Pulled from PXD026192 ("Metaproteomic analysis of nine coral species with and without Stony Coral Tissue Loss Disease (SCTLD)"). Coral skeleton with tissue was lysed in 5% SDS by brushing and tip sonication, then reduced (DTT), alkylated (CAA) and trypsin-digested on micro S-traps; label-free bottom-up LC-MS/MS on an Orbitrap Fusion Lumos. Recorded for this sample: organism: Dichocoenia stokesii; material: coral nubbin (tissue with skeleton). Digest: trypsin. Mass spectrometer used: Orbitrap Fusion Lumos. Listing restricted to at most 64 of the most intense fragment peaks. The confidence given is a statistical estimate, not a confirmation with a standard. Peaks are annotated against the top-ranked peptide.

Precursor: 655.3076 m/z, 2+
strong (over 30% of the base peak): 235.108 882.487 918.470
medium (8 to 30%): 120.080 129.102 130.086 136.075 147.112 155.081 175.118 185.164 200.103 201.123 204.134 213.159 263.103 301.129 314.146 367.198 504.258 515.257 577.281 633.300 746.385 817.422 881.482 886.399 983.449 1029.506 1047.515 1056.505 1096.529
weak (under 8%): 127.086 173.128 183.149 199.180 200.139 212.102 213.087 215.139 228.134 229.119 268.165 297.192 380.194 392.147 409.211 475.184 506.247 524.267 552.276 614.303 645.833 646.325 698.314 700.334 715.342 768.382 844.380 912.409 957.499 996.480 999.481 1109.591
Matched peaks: none made
Peptide matches: no peptide assigned